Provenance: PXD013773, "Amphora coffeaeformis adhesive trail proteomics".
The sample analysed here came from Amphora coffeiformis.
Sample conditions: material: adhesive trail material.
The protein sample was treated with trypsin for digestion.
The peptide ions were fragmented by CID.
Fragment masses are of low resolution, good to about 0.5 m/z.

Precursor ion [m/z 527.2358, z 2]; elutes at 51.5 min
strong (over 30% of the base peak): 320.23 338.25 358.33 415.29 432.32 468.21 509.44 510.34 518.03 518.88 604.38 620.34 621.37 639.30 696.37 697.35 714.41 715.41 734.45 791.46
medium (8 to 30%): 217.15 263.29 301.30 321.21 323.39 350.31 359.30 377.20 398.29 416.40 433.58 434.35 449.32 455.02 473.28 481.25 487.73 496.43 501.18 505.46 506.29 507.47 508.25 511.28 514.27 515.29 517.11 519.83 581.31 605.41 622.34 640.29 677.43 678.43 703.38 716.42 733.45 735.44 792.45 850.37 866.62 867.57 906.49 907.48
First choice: FD(cam)NFDPNK
Assignment confidence: weak
Other contenders: (cam)-FDNFDPNK (very weak)
Fragment ions for the leading candidate: 358.33 is y3, 473.28 is y4, 620.34 is y5, 734.45 is y6, 906.49 is y7, 320.23 is b2, 581.31 is b4, 696.37 is b5, 518.03 is prec-18^2, 359.30 is y3+i, 697.35 is b5+i, 735.44 is y6+i